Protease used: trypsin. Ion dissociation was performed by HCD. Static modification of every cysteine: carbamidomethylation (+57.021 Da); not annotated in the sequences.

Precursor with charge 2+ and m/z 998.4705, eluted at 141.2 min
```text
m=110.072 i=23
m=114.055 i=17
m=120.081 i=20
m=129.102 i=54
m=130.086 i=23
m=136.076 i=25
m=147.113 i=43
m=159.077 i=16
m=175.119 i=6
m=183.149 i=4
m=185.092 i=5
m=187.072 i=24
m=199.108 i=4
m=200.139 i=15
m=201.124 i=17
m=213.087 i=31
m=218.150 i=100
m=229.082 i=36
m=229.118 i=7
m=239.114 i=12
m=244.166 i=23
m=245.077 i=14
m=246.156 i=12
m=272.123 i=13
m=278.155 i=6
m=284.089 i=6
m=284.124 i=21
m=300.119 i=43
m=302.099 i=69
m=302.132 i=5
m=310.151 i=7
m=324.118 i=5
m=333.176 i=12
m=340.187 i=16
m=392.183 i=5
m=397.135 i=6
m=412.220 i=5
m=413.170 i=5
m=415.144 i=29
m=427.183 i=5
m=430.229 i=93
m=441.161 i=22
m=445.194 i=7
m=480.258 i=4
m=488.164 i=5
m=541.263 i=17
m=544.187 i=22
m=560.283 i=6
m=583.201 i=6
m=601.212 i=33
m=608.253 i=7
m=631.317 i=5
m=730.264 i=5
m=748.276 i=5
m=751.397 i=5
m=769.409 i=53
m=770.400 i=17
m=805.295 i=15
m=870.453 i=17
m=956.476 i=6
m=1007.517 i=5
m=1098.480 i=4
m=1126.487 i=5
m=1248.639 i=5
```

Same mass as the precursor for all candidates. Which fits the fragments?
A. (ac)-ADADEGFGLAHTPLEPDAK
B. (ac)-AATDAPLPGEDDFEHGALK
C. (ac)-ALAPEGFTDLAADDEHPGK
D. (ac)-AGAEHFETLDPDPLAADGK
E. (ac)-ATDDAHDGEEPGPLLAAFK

Chosen: A ((ac)-ADADEGFGLAHTPLEPDAK). Matches (b and y ions) = 17 for A, 3 for B, 2 for C, 2 for D and 2 for E.

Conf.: secure, 99%
Annotated peaks:
m/z 147.11: y1 +K
m/z 218.15: y2 +A
m/z 333.18: y3 +D
m/z 430.23: y4 +P
m/z 769.41: y7 +PLE
m/z 870.45: y8 +T
m/z 1007.52: y9 +H
m/z 1248.64: y12 +GLA
m/z 114.06: b1 +(ac)-A
m/z 229.08: b2 +D
m/z 300.12: b3 +A
m/z 415.14: b4 +D
m/z 544.19: b5 +E
m/z 601.21: b6 +G
m/z 748.28: b7 +F
m/z 805.30: b8 +G
m/z 1126.49: b11 +LAH
m/z 129.10: y1-H2O
m/z 130.09: y1-NH3
m/z 200.14: y2-H2O
m/z 201.12: y2-NH3
m/z 412.22: y4-H2O
m/z 541.26: y5-H2O
m/z 751.40: y7-H2O
m/z 397.14: b4-H2O
m/z 583.20: b6-H2O
m/z 730.26: b7-H2O
m/z 272.12: a3
m/z 1098.48: a11
m/z 159.08: internal-DA-CO
m/z 185.09: internal-PD-CO
m/z 187.07: internal-DA
m/z 199.11: internal-TP
m/z 213.09: internal-PD
m/z 239.11: internal-HT
m/z 245.08: internal-DE
m/z 284.12: internal-PDA
m/z 302.10: internal-DAD
m/z 310.15: internal-AHT
m/z 340.19: internal-PLE
m/z 413.17: internal-EPDA
m/z 110.07: immonium H
m/z 120.08: immonium F